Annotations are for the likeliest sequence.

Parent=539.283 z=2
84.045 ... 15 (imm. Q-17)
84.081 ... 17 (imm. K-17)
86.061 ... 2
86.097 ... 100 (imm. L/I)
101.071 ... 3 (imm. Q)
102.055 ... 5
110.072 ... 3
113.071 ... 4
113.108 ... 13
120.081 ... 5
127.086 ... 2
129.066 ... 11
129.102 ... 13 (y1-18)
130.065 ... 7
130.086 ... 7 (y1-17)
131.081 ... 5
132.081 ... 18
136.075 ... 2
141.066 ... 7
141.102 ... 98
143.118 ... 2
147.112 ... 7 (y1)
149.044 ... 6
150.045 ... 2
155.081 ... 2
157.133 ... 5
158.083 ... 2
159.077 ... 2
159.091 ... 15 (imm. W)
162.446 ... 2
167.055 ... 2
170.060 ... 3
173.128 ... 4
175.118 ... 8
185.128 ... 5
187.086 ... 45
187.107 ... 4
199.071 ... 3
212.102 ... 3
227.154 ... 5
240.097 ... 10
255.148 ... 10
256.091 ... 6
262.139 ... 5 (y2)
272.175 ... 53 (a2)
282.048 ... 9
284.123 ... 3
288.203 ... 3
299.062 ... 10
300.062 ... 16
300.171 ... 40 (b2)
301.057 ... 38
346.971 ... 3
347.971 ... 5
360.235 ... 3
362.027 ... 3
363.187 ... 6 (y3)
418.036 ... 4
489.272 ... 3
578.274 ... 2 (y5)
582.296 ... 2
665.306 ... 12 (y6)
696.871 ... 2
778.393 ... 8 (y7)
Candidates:
- LWISSQTDK - 99%
Theoretical neutral mass: 1076.5502 Da
Explained intensity: 42%

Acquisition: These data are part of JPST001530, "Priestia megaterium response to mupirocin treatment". The sample comes from Priestia megaterium NBRC 15308 = ATCC 14581. Recorded for this sample: strain: NBRC 15308 (ATCC 14581). The proteins underwent trypsin digestion. Recorded on Q Exactive.